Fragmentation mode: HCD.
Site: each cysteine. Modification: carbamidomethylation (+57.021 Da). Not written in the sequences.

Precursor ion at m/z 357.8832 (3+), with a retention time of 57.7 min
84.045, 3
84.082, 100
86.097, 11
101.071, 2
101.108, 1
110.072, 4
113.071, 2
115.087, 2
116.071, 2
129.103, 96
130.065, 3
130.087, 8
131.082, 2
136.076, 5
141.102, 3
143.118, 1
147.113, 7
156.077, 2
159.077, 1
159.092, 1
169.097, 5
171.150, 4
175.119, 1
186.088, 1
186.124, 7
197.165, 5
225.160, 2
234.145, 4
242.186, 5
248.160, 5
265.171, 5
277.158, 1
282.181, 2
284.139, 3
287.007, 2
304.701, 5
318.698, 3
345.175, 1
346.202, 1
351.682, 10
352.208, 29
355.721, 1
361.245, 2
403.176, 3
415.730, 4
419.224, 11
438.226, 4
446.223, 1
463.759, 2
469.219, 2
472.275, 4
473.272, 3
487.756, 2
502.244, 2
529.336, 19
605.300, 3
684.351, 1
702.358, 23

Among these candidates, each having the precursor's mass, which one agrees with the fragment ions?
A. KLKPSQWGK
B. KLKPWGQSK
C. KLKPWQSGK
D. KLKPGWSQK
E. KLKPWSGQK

Candidate B, KLKPWGQSK. Ion types: b and y; matched: 7 for A, 10 for B, 8 for C, 8 for D and 8 for E.

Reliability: 0.99
Fragment assignments: 84.045 imm(Q-NH3), 84.082 imm(K-NH3), 86.097 imm(L/I), 101.071 imm(Q), 101.108 a1, 129.103 y1-H2O, 130.087 y1-NH3, 147.113 y1, 159.092 imm(W), 225.160 b2-NH3, 234.145 y2, 242.186 b2, 318.698 b5-NH3++, 345.175 y3-NH3, 351.682 y6++, 352.208 precursor-NH3+++, 355.721 b6++, 415.730 y7++, 419.224 y4, 463.759 y8-NH3++, 469.219 int(PWGQ), 472.275 y8++, 605.300 y5, 684.351 y6-H2O, 702.358 y6